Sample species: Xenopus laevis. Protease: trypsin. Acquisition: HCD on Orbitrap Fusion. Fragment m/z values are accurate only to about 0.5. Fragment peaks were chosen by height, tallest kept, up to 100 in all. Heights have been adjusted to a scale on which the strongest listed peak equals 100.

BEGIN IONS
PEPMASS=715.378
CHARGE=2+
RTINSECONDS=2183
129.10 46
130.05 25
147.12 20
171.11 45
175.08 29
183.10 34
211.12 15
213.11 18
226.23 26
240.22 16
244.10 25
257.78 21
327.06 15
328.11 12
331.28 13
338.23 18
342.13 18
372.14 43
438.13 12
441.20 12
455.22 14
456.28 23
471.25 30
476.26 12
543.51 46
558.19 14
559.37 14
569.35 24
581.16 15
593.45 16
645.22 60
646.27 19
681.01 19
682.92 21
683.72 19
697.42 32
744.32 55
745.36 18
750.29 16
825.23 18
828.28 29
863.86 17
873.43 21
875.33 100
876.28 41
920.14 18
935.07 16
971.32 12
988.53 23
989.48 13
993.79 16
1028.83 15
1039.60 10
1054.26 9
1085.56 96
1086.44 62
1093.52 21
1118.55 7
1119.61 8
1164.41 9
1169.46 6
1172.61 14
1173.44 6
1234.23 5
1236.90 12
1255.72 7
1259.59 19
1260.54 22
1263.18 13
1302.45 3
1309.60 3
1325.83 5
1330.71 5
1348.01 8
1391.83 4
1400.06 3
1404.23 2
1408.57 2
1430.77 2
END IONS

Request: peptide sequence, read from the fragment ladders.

Precursor m/z = 715.378, charge = 2+, neutral mass = 1428.741 Da.

Beginning at water plus a proton (19.018), read the y ions from the C-terminus:
y1 175.08: +156.06 = R
y(n) 558.19: +383.11 = a gap that this step does not resolve
y(n) 645.22: +87.03 = S
y(n) 744.32: +99.10 = V
y(n) 875.33: +131.01 = M
y(n) 988.53: +113.20 = L/I
y(n) 1085.56: +97.03 = P
y(n) 1172.61: +87.05 = S
y(n) 1259.59: +86.98 = S
y(n) 1330.71: +71.12 = A
What is left from the last y ion to MH+: 99.04 = V

b-ion series, N-terminus onward, starting at 1.007 (a proton):
b2 171.11: +170.10 = possibly A + V, or G + L/I
b(n) 1255.72: +1084.61 = a gap that this step does not resolve
From: last b ion; to: whole peptide (MH+ - H2O); difference: 156.02 = R

That gives VASSPLMVS(383.11 Da)R; these steps do not settle the rest. I and L are not distinguished.

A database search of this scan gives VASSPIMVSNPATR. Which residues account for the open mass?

The gap of 383.11 is NPAT, calculated 383.180.
Total: 1428.739 Da calculated, 1428.741 Da from the precursor.

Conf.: firm
Ion assignments:
y1	175.08
y5	558.19
y6	645.22
y7	744.32
y8	875.33
y8++	438.13
y9	988.53
y10	1085.56
y10++	543.51
y11	1172.61
y12	1259.59
y13	1330.71
b2	171.11
b13	1255.72
b4-H2O	327.06
y6 13C	646.27
y7 13C	745.36
y8 13C	876.28
y9 13C	989.48
y10 13C	1086.44
y11 13C	1173.44